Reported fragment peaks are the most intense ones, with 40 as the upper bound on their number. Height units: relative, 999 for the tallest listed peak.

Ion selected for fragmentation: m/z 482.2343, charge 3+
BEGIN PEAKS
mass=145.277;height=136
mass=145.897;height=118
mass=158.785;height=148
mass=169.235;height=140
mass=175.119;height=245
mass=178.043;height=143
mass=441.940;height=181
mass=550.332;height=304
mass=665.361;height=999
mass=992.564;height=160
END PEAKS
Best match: MSFSQAQDVYLR
Estimated confidence: 90%
Other candidates: none
PTMs: none | Formula: C63H97N17O20S | Calculated mass: 1443.6816 Da | Error: -0.4 ppm | Intensity explained: 60% | Bonds covered: 3 of 11 | Protein: rRNA-processing protein FYV7 (CELE_F10E9.11, Q95QL6) | Location: 29-40 | Residues whose order the peaks leave open: M1-Q7, V9-L11
Assigned peaks: 175.119: y1, 550.332: y4, 665.361: y5

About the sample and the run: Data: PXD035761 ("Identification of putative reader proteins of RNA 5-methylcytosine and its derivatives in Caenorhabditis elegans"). Species: Caenorhabditis elegans. Recorded for this sample: material: whole worm lysate, RNA bait pulldown; time: gravid adult; medium: NGM plates with E. coli HB101. Digestion enzyme: trypsin. The instrument in this experiment was Q Exactive. Fragments with a clear isotope pattern were recalculated as singly charged ions.